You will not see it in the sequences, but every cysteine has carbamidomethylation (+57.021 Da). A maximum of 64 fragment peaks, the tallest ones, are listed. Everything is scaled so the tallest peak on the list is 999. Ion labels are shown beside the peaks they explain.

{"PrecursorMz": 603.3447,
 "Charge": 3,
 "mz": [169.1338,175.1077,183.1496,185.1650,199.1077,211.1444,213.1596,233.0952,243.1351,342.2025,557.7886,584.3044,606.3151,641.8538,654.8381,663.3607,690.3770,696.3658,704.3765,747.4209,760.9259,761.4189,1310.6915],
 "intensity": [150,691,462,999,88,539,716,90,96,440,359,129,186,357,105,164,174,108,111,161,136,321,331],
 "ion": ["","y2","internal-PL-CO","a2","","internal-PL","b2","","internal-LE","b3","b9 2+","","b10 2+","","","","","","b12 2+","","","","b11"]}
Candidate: VLEMYKVHNPVPLIVG (secure)
PTMs: none | Explained intensity: 71% | Backbone bonds with an ion: 7 of 15 | From protein: Integrin alpha-X (Itgax, Q9QXH4) | Taxon: Mus musculus

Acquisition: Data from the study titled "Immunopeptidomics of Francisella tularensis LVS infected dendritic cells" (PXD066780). The spectra come from peptides that were not subjected to protease digestion. Instrument of acquisition: Q Exactive.